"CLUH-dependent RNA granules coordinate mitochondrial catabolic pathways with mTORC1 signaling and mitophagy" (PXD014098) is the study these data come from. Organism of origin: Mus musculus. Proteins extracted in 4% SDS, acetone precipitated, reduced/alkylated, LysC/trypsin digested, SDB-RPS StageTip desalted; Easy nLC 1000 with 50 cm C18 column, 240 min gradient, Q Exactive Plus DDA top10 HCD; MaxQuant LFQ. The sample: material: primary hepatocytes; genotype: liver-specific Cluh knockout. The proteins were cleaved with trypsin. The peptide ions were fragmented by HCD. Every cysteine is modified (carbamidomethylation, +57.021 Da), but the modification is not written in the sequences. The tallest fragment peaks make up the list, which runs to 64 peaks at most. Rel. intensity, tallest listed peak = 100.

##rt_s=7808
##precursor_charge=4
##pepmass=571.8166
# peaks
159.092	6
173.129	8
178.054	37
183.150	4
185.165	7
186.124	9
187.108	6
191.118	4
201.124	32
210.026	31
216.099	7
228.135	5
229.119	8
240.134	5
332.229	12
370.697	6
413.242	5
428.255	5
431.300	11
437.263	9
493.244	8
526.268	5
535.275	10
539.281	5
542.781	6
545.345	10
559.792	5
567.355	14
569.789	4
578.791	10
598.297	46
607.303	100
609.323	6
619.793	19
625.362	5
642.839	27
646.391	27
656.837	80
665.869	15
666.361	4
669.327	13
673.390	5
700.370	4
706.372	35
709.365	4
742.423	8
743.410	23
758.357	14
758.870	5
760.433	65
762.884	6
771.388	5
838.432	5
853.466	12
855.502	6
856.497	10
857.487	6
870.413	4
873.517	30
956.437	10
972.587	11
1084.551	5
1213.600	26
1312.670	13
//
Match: DLFHRAISESGVVINTNVGKK [confident]
Molecular formula: C100H166N30O31; Error: +1.6 ppm; Share of listed intensity explained: 67%; Bond coverage: 13 of 20; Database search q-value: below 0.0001; Source protein: Carboxylesterase 1C (Ces1c, P23953); Position in protein: 238-258; Observed mass: 2283.237 Da; Residues whose order the peaks leave open: D1-L2, F3-A6, S8-E9, G19-K21
Assigned peaks: y3 (332.23), y4 (431.30), y5 (545.35), y6 (646.39), y7 (760.43), y8 (873.52), y8++ (437.26), y9 (972.59), b2 (229.12), b6++ (370.70), b7 (853.47), b9++ (535.28), b10++ (578.79), b11 (1213.60), b11++ (607.30), b12 (1312.67), b12++ (656.84), b13++ (706.37), y7-H2O (742.42), y7-NH3 (743.41), y8-H2O (855.50), y8-NH3 (856.50), y8-H2O++ (428.26), b9-H2O++ (526.27), b10-H2O++ (569.79), b11-H2O++ (598.30), a2 (201.12), internal GK (186.12), internal NT (216.10), internal IN (228.14)